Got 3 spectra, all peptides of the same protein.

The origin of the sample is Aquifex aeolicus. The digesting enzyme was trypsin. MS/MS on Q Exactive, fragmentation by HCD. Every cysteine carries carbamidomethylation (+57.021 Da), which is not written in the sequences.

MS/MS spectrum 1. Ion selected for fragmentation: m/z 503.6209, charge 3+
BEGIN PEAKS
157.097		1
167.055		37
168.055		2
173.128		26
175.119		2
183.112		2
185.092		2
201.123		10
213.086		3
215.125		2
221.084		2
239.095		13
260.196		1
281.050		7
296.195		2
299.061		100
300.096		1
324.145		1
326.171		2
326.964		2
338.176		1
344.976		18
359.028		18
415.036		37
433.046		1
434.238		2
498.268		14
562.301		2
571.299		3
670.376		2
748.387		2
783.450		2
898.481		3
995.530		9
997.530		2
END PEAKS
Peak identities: a2 = 173.128, y8++ = 498.268, b2 = 201.123, y8 = 995.530, y7 = 898.481, y4 = 571.299, y6 = 783.450, internal-PDLVH = 562.301, y3 = 434.238, internal-LPD = 326.171, b3-H2O = 296.195, b2-H2O = 183.112
Match: SLISLPDLVHWTK, 99%

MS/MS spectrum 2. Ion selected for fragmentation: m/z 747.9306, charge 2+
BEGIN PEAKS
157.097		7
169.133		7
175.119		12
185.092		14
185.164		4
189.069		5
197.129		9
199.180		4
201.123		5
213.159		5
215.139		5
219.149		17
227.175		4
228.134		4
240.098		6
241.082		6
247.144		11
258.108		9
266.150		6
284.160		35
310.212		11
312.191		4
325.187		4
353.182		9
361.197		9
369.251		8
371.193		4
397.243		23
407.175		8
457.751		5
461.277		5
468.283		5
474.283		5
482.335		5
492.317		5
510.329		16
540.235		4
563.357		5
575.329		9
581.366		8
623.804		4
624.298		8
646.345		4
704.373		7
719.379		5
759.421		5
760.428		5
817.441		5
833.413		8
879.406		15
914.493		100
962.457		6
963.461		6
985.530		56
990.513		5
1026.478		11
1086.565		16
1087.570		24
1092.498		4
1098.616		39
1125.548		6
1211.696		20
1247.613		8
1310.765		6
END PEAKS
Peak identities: y8 = 914.493, y9 = 985.530, y10 = 1098.616, b3 = 284.160, b4 = 397.243, y11 = 1211.696, b5 = 510.329, b2 = 185.092, y1 = 175.119, internal-PVL = 310.212, internal-PV = 197.129, b6 = 581.366, a4 = 369.251, a2 = 157.097, internal-PV-CO = 169.133, b3-H2O = 266.150, y12 = 1310.765, a5 = 482.335, internal-VL = 213.159, y8++ = 457.751, b6-H2O = 563.357, internal-IT = 215.139, b5-H2O = 492.317, y7 = 817.441, internal-LL = 227.175, internal-LL-CO = 199.180, internal-VL-CO = 185.164
Match: SPVLLAPGEEITLR, 99%

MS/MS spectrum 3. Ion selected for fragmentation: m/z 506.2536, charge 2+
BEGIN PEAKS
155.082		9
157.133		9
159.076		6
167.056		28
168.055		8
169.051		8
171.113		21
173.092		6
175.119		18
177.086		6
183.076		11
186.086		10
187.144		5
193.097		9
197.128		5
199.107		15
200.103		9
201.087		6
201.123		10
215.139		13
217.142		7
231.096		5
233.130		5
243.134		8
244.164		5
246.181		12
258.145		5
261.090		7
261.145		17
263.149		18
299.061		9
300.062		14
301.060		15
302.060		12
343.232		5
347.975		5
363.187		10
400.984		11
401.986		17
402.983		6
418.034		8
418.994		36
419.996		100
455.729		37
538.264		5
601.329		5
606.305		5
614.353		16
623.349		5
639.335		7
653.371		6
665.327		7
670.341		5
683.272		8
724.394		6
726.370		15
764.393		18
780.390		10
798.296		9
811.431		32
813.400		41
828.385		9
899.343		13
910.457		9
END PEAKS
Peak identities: y7 = 813.400, y8++ = 455.729, a2 = 171.113, y6 = 726.370, b2 = 199.107, y3 = 363.187, y8 = 910.457, y5 = 639.335, a3 = 258.145
Match: TPSSYLSEK, 99%

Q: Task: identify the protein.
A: Cyclic di-GMP-binding protein (aq_1400, O67400).

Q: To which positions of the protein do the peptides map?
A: TPSSYLSEK (262-270), SPVLLAPGEEITLR (287-300), SLISLPDLVHWTK (423-435).

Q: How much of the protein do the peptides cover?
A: 5% of the sequence (36 out of 682 residues).